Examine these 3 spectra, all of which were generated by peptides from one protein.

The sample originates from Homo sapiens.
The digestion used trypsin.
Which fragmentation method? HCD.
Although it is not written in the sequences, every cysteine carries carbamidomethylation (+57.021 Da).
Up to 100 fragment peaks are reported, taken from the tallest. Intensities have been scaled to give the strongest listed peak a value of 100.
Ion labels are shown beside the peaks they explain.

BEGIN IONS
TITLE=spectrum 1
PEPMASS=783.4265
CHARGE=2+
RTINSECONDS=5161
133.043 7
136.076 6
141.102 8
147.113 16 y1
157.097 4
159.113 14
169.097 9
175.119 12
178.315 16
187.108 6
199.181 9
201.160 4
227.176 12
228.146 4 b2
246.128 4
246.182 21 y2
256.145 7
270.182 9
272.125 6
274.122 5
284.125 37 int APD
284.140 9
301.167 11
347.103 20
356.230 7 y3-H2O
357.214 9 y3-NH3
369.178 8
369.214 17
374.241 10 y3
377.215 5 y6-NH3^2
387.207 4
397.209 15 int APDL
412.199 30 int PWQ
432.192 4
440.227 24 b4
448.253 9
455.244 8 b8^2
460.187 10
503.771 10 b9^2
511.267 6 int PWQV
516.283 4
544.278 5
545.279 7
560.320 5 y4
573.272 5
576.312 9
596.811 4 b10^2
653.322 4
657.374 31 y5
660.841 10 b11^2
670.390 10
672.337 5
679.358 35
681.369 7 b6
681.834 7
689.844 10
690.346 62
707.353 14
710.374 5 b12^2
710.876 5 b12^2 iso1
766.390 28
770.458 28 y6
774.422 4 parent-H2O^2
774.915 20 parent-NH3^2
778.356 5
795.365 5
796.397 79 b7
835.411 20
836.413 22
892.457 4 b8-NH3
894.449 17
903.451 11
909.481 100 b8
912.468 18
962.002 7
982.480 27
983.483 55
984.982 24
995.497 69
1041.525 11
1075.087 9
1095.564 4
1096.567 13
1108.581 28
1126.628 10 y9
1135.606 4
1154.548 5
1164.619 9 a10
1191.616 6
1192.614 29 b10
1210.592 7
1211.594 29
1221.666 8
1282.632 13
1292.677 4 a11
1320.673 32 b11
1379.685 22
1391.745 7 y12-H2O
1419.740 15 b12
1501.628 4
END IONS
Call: RAPDLQDLPWQVK
Estimated probability: 0.99
Also possible: none

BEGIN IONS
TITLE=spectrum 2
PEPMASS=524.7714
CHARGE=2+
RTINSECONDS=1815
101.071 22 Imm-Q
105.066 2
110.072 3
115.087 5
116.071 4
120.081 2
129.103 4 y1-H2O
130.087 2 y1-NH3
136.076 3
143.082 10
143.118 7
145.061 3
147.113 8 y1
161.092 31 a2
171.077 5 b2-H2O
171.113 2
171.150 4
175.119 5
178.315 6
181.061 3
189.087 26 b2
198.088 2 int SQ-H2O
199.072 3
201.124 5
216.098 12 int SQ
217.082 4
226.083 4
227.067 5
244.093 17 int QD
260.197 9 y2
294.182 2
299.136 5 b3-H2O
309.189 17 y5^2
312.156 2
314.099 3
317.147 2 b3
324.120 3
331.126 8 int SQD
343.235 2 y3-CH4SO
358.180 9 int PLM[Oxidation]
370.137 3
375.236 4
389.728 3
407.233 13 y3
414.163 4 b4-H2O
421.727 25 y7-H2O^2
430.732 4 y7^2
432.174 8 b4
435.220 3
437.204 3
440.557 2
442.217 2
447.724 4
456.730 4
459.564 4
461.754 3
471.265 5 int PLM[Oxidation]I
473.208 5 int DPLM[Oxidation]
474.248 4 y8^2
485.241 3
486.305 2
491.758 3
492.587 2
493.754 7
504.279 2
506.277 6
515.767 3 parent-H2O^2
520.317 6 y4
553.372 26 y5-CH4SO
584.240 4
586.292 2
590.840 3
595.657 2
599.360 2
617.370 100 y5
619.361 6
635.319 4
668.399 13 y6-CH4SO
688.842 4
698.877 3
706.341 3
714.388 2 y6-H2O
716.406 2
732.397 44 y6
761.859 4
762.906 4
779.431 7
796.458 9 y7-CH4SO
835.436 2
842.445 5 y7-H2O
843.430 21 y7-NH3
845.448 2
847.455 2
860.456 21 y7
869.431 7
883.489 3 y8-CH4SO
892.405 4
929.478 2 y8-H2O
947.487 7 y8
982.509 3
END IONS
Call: TSQDPLM[Oxidation]IK
Estimated probability: 0.99
Also possible: none

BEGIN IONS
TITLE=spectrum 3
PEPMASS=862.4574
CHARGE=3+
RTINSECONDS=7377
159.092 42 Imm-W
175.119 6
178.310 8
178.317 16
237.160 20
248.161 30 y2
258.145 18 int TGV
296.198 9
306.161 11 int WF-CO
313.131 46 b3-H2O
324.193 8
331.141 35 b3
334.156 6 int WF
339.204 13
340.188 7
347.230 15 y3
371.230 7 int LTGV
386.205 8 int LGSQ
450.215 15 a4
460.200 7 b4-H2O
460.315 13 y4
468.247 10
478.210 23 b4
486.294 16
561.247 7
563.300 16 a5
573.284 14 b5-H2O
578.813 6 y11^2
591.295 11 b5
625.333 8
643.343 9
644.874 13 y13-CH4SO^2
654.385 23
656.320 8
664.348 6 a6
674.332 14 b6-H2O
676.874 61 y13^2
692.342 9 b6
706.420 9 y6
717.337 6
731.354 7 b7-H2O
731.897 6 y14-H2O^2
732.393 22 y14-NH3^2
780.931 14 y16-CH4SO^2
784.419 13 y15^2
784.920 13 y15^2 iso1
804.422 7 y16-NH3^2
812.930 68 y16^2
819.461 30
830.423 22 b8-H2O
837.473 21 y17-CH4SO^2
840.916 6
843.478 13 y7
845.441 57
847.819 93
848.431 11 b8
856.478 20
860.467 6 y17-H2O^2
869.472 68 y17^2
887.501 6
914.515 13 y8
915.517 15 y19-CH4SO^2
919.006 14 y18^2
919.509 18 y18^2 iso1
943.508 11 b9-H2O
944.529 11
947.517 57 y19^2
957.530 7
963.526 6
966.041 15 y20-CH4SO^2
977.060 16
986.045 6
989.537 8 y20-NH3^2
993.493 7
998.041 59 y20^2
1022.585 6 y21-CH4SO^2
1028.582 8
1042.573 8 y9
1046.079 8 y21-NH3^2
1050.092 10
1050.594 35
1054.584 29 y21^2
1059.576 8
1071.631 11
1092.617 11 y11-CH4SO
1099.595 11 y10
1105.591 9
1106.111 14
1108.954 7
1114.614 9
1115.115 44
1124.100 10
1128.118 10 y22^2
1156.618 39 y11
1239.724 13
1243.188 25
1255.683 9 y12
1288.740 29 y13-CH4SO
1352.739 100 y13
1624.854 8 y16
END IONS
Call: GSWFLTGVLGSQPVGGQAHM[Oxidation]VLVTK
Estimated probability: 0.99
Also possible: none

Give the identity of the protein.
Vitamin K-dependent protein Z (PROZ, P22891).

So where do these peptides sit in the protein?
RAPDLQDLPWQVK (181-193), TSQDPLMIK (235-243), GSWFLTGVLGSQPVGGQAHMVLVTK (363-387).

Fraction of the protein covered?
Sequence coverage: 47/400 residues, 12%.